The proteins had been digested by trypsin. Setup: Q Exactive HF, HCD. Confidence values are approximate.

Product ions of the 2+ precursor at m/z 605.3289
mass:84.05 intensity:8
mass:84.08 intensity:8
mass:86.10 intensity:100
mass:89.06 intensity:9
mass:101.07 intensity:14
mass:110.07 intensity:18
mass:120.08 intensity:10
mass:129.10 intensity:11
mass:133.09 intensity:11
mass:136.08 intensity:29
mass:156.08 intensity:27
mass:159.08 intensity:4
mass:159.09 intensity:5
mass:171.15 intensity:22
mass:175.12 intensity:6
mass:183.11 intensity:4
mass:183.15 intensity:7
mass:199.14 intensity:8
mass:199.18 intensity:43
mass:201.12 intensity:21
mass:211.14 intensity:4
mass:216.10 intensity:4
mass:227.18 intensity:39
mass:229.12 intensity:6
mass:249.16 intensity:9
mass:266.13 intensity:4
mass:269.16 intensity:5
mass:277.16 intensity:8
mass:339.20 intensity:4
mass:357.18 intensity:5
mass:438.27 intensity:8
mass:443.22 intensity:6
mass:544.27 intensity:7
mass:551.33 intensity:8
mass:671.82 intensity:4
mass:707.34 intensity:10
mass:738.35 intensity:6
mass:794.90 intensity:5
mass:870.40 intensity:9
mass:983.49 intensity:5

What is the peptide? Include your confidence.
LLIYYTSSLH
ID confidence: 0.99
Could also be: none

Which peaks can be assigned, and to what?
86.10 = imm(L/I) | 110.07 = imm(H) | 136.08 = imm(Y) | 156.08 = y(1) | 183.11 = internal SL-18 | 199.18 = a(2) | 201.12 = internal SL | 227.18 = b(2) | 249.16 = internal IY-28 | 269.16 = y(2) | 277.16 = internal IY | 443.22 = y(4) | 544.27 = y(5) | 707.34 = y(6) | 870.40 = y(7) | 983.49 = y(8)

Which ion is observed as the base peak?
m/z 86.10, ion imm(L/I), the immonium ion of leucine or isoleucine.